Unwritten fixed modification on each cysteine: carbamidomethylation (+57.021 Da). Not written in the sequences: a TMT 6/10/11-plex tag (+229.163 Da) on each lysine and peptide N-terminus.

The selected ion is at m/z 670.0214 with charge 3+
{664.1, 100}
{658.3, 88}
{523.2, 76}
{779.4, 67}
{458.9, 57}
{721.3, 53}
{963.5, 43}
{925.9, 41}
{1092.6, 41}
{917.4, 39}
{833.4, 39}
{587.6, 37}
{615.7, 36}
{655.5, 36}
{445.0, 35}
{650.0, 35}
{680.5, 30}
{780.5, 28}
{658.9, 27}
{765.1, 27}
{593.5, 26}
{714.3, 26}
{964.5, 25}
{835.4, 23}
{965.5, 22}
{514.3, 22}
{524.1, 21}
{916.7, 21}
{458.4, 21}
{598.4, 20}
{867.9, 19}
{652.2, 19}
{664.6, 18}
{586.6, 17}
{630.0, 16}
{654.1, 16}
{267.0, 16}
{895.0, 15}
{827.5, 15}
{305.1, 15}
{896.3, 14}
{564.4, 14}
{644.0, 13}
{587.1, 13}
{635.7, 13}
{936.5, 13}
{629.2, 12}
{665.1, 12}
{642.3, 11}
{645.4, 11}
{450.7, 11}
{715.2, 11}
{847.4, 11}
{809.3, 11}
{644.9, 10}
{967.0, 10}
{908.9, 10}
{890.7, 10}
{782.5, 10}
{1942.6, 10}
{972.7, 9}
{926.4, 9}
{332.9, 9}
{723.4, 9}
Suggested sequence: ILHADHEQNASTSTVR, probability 0.99
Mods: only the fixed ones | Chemical formula: C81[13C]4H139N26[15N]O29 | Theoretical neutral mass: 2007.0337 Da | Mass error: +4.3 ppm | Matched intensity: 52% | Bond coverage: 12 of 15 | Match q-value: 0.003 | Source protein: Citrate synthase (gltA, P0ABH7) | Location: 225-240 | Species: Escherichia coli | Peptide ends: one end was not made by the enzyme | Order not shown by the fragments: L2-H3, T12-T14
Explained peaks:
| m/z | ion |
|---|---|
| 332.9 | b4^2 |
| 458.9 | b6^2 |
| 523.2 | b7^2 |
| 587.6 | b8^2 |
| 593.5 | b3 |
| 615.7 | y11^2 |
| 650.0 | y6 |
| 664.1 | p-H2O^3 |
| 714.3 | b11-H2O^2 |
| 721.3 | y7 |
| 723.4 | b11^2 |
| 765.1 | b12-H2O^2 |
| 779.4 | b5 |
| 780.5 | b5 13C |
| 833.4 | y15^2 |
| 835.4 | y8 |
| 867.9 | b14^2 |
| 908.9 | b15-NH3^2 or b15-H2O^2 |
| 917.4 | b15^2 |
| 963.5 | y9 |
| 964.5 | y9 13C |
| 1092.6 | y10 |

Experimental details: Sample species: Escherichia coli. Sample conditions: strain: DH5-alpha; material: cell lysate digest; medium: LB broth. Digestion of the proteins employed trypsin. The instrument was Orbitrap Fusion, and the fragmentation method was CID. Fragments were measured at unit resolution, so match them within 0.5 m/z.